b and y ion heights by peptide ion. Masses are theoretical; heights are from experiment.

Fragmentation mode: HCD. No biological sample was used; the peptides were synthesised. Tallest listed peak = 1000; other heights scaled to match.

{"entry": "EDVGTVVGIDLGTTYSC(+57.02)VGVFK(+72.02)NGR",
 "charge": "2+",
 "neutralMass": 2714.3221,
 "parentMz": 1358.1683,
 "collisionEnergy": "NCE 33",
 "data": [[175.119, 176, "y1+"], [232.140, 207, "y2+"], [245.077, 159, "b2+"], [344.145, 207, "b3+"], [346.183, 410, "y3+"], [401.167, 167, "b4+"], [502.214, 275, "b5+"], [546.299, 346, "y4+"], [601.283, 538, "b6+"], [693.368, 692, "y5+"], [700.351, 178, "b7+"], [757.373, 129, "b8+"], [792.436, 127, "y6+"], [849.458, 1000, "y7+"], [948.526, 276, "y8+"], [1617.769, 361, "y14+"], [2015.985, 123, "y18+"]]}

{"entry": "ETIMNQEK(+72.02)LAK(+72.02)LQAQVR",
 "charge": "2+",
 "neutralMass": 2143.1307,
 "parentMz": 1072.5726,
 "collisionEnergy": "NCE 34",
 "data": [[175.119, 384, "y1+"], [231.098, 109, "b2+"], [274.187, 99, "y2+"], [344.182, 122, "b3+"], [402.246, 156, "y3+"], [473.283, 343, "y4+"], [475.222, 23, "b4+"], [589.265, 29, "b5+"], [601.342, 439, "y5+"], [714.414, 599, "y11++"], [714.426, 599, "y6+"], [717.324, 48, "b6+"], [846.366, 30, "b7+"], [914.542, 580, "y7+"], [985.579, 1000, "y8+"], [1098.663, 784, "y9+"], [1298.779, 549, "y10+"], [1427.822, 481, "y11+"], [1555.880, 175, "y12+"], [1669.923, 222, "y13+"], [1800.964, 81, "y14+"]]}

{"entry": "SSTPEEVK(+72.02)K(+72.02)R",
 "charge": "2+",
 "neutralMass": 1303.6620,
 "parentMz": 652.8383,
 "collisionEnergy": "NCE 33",
 "data": [[175.071, 38, "b2+"], [175.119, 115, "y1+"], [276.119, 8, "b3+"], [375.235, 110, "y2+"], [466.756, 5, "y6++"], [515.282, 1000, "y7++"], [565.806, 141, "y8++"], [575.351, 271, "y3+"], [674.420, 267, "y4+"], [803.462, 518, "y5+"], [932.505, 369, "y6+"], [1029.557, 986, "y7+"], [1130.605, 42, "y8+"]]}

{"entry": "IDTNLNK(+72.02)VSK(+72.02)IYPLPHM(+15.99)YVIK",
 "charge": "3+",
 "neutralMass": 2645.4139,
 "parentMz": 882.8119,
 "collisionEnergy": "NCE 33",
 "data": [[147.113, 237, "y1+"], [229.118, 342, "b2+"], [260.197, 89, "y2+"], [330.166, 108, "b3+"], [359.265, 33, "y3+"], [403.715, 39, "y6++"], [436.230, 25, "b7++"], [444.209, 203, "b4+"], [452.241, 237, "y7++"], [522.329, 66, "y4+"], [557.293, 139, "b5+"], [557.310, 139, "y9++"], [638.842, 92, "y10++"], [669.364, 77, "y5+"], [671.336, 56, "b6+"], [806.423, 55, "y6+"], [838.958, 65, "y13++"], [871.452, 105, "b7+"], [888.492, 30, "y14++"], [903.476, 740, "y7+"], [970.520, 134, "b8+"], [1016.560, 83, "y8+"], [1045.571, 26, "y16++"], [1057.552, 62, "b9+"], [1113.613, 1000, "y9+"], [1276.676, 472, "y10+"], [1389.760, 118, "y11+"], [1589.876, 37, "y12+"], [1676.908, 106, "y13+"], [1775.976, 38, "y14+"]]}

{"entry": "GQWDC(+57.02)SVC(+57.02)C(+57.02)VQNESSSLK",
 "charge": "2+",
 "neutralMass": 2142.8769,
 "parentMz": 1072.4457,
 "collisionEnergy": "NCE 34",
 "data": [[147.113, 190, "y1+"], [186.087, 746, "b2+"], [260.197, 134, "y2+"], [347.229, 204, "y3+"], [434.261, 226, "y4+"], [487.194, 117, "b4+"], [521.293, 595, "y5+"], [650.336, 257, "y6+"], [734.256, 107, "b6+"], [764.378, 552, "y7+"], [892.437, 523, "y8+"], [991.505, 288, "y9+"], [1151.536, 448, "y10+"], [1311.567, 1000, "y11+"], [1410.635, 299, "y12+"], [1497.667, 265, "y13+"]]}

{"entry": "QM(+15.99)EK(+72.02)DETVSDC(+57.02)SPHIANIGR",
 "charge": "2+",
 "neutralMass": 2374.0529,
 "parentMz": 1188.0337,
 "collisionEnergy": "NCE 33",
 "data": [[175.119, 298, "y1+"], [232.140, 401, "y2+"], [276.101, 99, "b2+"], [345.224, 293, "y3+"], [405.144, 163, "b3+"], [459.267, 402, "y4+"], [530.305, 1000, "y5+"], [643.389, 198, "y6+"], [780.448, 162, "y7+"], [877.500, 829, "y8+"], [964.532, 260, "y9+"]]}

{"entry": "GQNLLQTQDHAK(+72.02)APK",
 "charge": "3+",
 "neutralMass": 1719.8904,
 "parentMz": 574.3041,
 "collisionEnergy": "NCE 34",
 "data": [[147.113, 435, "y1+"], [186.087, 978, "b2+"], [244.166, 965, "y2+"], [300.130, 456, "b3+"], [315.203, 330, "y3+"], [362.211, 89, "y6++"], [413.214, 142, "b4+"], [515.319, 191, "y4+"], [534.278, 445, "y9++"], [586.356, 275, "y5+"], [598.307, 281, "y10++"], [654.849, 1000, "y11++"], [711.391, 281, "y12++"], [723.415, 264, "y6+"], [768.412, 204, "y13++"], [838.442, 379, "y7+"], [966.500, 334, "y8+"], [1067.548, 924, "y9+"], [1195.607, 257, "y10+"], [1308.691, 90, "y11+"]]}